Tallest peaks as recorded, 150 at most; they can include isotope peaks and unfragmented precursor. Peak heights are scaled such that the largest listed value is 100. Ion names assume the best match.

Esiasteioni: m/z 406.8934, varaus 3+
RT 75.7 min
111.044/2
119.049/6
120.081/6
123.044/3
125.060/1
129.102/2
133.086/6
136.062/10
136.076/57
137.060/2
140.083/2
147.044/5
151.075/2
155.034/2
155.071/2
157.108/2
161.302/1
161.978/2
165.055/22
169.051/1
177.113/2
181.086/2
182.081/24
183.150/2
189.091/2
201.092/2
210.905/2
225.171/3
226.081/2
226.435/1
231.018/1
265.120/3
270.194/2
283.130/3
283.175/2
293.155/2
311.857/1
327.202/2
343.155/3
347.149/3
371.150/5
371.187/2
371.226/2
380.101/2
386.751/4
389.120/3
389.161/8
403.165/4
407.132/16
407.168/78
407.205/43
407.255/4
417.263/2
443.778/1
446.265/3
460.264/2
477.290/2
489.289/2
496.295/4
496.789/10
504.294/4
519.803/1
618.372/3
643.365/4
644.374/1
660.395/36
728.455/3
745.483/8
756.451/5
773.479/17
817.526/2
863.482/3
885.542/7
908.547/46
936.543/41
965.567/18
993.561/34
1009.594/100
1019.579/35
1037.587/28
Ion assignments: 182.081 y_1; 283.130 y_2; 270.194 b_2; 417.263 b_3; 504.294 b_4; 660.395 b_5; 773.479 b_6; 936.543 b_7; 1037.587 b_8; 265.120 y_2-H2O; 643.365 b_5-NH3; 756.451 b_6-NH3; 460.264 b_7-NH3++; 1019.579 b_8-H2O; 745.483 a_6; 908.547 a_7; 1009.594 a_8; 120.081 imm. F; 136.076 imm. Y; 644.374 b_5-NH3 isotope
ID: RLFSRLYTY (confidence 99%)
Mass error: +2.2 ppm | Cleavages seen: 7 of 8 | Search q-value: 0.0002 | Protein: BOS complex subunit NCLN (NCLN, Q969V3) | Protein positions: 253-261 | Observed mass: 1217.658 Da

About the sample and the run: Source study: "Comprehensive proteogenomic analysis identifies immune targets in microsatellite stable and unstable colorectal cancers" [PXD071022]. Organism: Homo sapiens. Sample conditions: material: primary tumor tissue (colon); clinical group: colorectal adenocarcinoma; extract: HLA class I peptides (W6/32 immunoprecipitation). No enzymatic digestion preceded the measurement of these peptides. Acquisition was done on Orbitrap Ascend.